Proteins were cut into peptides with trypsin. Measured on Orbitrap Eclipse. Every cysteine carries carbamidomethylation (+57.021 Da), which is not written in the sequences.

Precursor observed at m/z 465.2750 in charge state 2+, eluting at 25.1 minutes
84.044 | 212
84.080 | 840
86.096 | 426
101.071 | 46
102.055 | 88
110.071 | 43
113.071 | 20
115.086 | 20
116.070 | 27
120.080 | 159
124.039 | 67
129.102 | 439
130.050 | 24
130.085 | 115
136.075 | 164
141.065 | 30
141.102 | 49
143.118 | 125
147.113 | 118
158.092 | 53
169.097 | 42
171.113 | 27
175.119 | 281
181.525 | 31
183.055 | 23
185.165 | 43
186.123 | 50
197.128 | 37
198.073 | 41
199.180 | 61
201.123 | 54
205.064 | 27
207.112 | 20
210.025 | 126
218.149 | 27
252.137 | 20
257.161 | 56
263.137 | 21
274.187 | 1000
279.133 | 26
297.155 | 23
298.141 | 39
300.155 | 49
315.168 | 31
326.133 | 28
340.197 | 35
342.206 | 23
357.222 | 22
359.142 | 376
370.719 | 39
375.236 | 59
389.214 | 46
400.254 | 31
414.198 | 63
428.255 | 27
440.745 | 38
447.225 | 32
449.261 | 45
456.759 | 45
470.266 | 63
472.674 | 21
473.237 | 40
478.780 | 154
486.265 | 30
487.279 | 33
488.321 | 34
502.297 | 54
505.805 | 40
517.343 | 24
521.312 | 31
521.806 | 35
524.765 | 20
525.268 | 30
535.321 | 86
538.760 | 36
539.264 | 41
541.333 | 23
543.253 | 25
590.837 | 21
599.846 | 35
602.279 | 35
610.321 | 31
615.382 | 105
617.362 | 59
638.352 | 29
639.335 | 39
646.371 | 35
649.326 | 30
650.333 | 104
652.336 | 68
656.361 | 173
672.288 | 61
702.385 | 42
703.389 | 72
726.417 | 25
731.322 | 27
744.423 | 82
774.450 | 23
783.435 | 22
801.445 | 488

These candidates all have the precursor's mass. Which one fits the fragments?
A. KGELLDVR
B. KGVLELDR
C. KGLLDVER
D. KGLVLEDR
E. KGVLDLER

The peptide is KGELLDVR (A).

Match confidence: secure
Matched peaks: [(84.044, "imm E-18"), (84.080, "imm K-17"), (86.096, "imm L/I"), (102.055, "imm E"), (158.092, "y1-17"), (169.097, "b2-17"), (175.119, "y1"), (186.123, "b2"), (257.161, "y2-17"), (274.187, "y2"), (297.155, "b3-18"), (298.141, "b3-17"), (300.155, "int GEL"), (315.168, "b3"), (389.214, "y3"), (456.759, "precursor-17^2"), (502.297, "y4"), (541.333, "b5"), (615.382, "y5"), (638.352, "b6-18"), (639.335, "b6-17"), (656.361, "b6"), (726.417, "y6-18"), (744.423, "y6"), (783.435, "y7-18"), (801.445, "y7")]